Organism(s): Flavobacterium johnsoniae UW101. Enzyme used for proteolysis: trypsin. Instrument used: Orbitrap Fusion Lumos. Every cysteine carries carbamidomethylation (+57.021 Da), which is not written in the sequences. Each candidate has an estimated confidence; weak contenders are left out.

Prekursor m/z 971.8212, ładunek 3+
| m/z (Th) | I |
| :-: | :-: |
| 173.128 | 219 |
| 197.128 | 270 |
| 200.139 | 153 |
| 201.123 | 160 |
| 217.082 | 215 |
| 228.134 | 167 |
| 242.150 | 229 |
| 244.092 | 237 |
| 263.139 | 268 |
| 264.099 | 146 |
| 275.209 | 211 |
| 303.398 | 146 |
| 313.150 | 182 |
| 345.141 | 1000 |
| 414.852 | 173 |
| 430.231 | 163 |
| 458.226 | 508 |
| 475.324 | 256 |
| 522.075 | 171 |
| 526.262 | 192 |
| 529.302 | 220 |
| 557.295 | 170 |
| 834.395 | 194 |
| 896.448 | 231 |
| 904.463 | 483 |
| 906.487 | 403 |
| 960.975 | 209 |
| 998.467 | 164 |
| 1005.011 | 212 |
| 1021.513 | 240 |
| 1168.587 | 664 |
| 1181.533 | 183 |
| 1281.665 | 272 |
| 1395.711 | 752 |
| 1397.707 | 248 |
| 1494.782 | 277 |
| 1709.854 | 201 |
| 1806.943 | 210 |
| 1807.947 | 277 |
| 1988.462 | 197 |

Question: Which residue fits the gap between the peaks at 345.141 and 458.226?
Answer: The spacing comes out at 113.085. That corresponds to leucine or isoleucine (L/I), residue mass 113.084.

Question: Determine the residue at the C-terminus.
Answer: K (lysine).

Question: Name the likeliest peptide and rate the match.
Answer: TDQLVYVSSNPSQVNIFDSNTESLKK (prob. 0.99)

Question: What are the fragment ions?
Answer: int SL-CO = 173.13 | int QV-CO = 200.14 | int SL = 201.12 | b2 = 217.08 | int QV = 228.13 | int QL = 242.15 | int DQ = 244.09 | int VY = 263.14 | y2 = 275.21 | int PSQ = 313.15 | b3 = 345.14 | a4 = 430.23 | b4 = 458.23 | y4 = 475.32 | int PSQVN = 526.26 | a5 = 529.30 | b5 = 557.30 | y8 = 906.49 | y17^2+ = 960.98 | y9 = 1021.51 | y10 = 1168.59 | y11 = 1281.67 | y12 = 1395.71 | y25-H2O^2+ = 1397.71 | y13 = 1494.78 | y15 = 1709.85 | y16 = 1806.94 | y16 isotope = 1807.95

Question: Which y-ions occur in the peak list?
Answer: y2, y4, y8, y9, y10, y11, y12, y13, y15, y16 and y17.

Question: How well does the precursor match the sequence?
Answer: The calculated value is m/z 971.8207, and the resulting error is +0.5 ppm.

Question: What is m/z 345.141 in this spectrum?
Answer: m/z 345.141 = b3; the first 3 residues (TDQ), charge 1+.